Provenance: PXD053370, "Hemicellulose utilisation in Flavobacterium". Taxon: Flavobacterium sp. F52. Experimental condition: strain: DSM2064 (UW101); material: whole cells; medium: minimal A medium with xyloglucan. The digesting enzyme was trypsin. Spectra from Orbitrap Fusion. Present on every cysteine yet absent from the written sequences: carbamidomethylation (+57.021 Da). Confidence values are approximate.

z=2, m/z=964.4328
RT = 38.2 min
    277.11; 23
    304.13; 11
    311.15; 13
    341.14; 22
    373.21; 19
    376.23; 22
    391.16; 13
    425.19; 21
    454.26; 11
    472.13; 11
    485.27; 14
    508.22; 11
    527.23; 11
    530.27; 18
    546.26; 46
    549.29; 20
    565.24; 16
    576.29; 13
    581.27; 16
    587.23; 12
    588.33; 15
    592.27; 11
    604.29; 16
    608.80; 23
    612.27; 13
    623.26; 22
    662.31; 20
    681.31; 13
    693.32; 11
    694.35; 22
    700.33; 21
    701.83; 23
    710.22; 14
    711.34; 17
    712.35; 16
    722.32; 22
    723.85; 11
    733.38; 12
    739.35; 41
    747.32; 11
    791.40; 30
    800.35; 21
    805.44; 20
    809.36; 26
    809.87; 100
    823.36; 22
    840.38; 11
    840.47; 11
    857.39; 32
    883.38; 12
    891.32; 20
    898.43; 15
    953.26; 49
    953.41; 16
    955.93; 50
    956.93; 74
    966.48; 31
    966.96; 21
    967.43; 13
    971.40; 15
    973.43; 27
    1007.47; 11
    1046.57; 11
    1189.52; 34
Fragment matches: 955.93 is p-NH3(2+) | 546.26 is y6 | 739.35 is b7 | 1189.52 is y11 | 809.36 is y16(2+) | 701.83 is y14(2+) | 823.36 is b8-NH3 | 722.32 is b7-NH3 | 425.19 is b3 | 800.35 is y16-H2O(2+) | 711.34 is a7 | 565.24 is b5-H2O | 953.41 is b9-H2O | 508.22 is b4-H2O | 840.38 is b8 | 693.32 is y7
Rank 1: YFNTGGVTMTYFGDGAAR (90%)
Mods: none
Molecular formula: C86H122N22O27S
Error: -3.1 ppm
Explained intensity: 28%
Cleavages seen: 7 of 17